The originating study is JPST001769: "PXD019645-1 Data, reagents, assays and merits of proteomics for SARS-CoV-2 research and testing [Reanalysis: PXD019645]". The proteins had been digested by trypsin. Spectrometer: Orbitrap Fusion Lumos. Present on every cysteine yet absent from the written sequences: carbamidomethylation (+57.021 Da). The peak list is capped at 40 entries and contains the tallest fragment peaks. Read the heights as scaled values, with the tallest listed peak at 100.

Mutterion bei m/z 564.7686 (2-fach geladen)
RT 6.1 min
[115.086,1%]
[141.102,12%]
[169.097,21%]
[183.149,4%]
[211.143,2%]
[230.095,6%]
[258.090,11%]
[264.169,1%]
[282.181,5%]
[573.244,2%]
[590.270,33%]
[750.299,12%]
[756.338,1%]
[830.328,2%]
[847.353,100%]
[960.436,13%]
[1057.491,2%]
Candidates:
#1 APLPCPTCGR 99%
Elemental formula: C46H77N15O14S2
Mass error: +0.9 ppm
Explained intensity: 99%
Cleavages seen: 5 of 9
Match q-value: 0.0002
Measured neutral mass: 1127.523 Da
Residues whose order the peaks leave open: P6-R10
Peak assignments: 590.270 = y5, 750.299 = y6, 847.353 = y7, 960.436 = y8, 1057.491 = y9, 169.097 = b2, 282.181 = b3, 573.244 = y5-NH3, 830.328 = y7-NH3, 264.169 = b3-H2O, 141.102 = a2, 183.149 = int. PL-CO, 211.143 = int. PL, 230.095 = int. PC-CO, 258.090 = int. PC